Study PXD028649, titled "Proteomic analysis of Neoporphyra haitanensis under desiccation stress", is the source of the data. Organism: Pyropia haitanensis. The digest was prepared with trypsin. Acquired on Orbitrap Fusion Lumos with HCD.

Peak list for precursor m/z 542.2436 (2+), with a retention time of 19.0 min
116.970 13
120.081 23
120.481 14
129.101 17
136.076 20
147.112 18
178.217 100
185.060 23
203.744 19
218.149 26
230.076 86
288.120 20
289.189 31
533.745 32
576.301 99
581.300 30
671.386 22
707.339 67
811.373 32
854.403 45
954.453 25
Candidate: DNFMSAEAAK [0.99]
Monoisotopic mass: 1082.4703 Da | Mass error: +2.2 ppm | Bond coverage: 6 of 9 | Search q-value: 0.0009 | Protein match: Uncharacterized protein (I4F81_008442, A0ACC3C6S4) | Protein positions: 220-229
Explained peaks: 147.112 (y1), 218.149 (y2), 289.189 (y3), 576.301 (y6), 707.339 (y7), 854.403 (y8), 230.076 (b2), 129.101 (y1-H2O), 288.120 (internal SAE), 120.081 (F immonium)